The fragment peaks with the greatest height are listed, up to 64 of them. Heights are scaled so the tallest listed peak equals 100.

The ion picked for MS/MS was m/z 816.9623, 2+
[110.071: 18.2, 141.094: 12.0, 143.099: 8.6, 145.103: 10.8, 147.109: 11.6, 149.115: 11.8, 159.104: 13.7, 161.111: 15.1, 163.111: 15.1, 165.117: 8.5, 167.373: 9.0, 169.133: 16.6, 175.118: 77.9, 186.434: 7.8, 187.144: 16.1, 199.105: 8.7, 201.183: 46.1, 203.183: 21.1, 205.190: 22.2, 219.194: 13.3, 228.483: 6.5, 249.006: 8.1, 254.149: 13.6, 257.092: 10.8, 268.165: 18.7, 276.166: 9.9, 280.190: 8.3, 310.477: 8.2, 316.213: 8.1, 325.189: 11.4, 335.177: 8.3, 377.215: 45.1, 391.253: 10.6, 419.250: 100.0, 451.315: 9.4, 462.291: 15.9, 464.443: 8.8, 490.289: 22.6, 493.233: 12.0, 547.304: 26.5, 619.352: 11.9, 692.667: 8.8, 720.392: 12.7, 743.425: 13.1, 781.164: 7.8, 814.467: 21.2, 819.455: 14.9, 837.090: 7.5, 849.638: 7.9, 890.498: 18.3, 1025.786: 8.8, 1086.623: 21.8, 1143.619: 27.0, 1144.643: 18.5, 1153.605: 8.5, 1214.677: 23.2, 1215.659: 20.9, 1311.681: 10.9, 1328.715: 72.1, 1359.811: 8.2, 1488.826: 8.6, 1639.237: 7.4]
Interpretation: (+304.21)-NAGPVAVTIETTR, probability 99%
Chemical formula: C63[13C]7H121N20[15N]O23
Mass error: -3.0 ppm
Bond coverage: 10 of 12
Observed mass: 1631.910 Da
Fragment ions:
[110.071: 18.2 none, 141.094: 12.0 none, 143.099: 8.6 none, 145.103: 10.8 none, 147.109: 11.6 none, 149.115: 11.8 none, 159.104: 13.7 none, 161.111: 15.1 none, 163.111: 15.1 none, 165.117: 8.5 none, 167.373: 9.0 none, 169.133: 16.6 none, 175.118: 77.9 y1, 186.434: 7.8 none, 187.144: 16.1 none, 199.105: 8.7 none, 201.183: 46.1 none, 203.183: 21.1 none, 205.190: 22.2 none, 219.194: 13.3 none, 228.483: 6.5 none, 249.006: 8.1 none, 254.149: 13.6 int(GPV), 257.092: 10.8 none, 268.165: 18.7 int(PVA), 276.166: 9.9 y2, 280.190: 8.3 none, 310.477: 8.2 none, 316.213: 8.1 none, 325.189: 11.4 int(AGPV), 335.177: 8.3 none, 377.215: 45.1 y3, 391.253: 10.6 a1, 419.250: 100.0 b1, 451.315: 9.4 none, 462.291: 15.9 a2, 464.443: 8.8 none, 490.289: 22.6 b2, 493.233: 12.0 none, 547.304: 26.5 b3, 619.352: 11.9 y5, 692.667: 8.8 none, 720.392: 12.7 y6, 743.425: 13.1 b5, 781.164: 7.8 none, 814.467: 21.2 b6, 819.455: 14.9 y7, 837.090: 7.5 none, 849.638: 7.9 none, 890.498: 18.3 y8, 1025.786: 8.8 none, 1086.623: 21.8 y10, 1143.619: 27.0 y11, 1144.643: 18.5 none, 1153.605: 8.5 none, 1214.677: 23.2 y12, 1215.659: 20.9 none, 1311.681: 10.9 none, 1328.715: 72.1 none, 1359.811: 8.2 none, 1488.826: 8.6 none, 1639.237: 7.4 none]

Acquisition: The sample was obtained from Phaeodactylum tricornutum. Digestion: trypsin. Data acquired on LTQ Orbitrap Velos.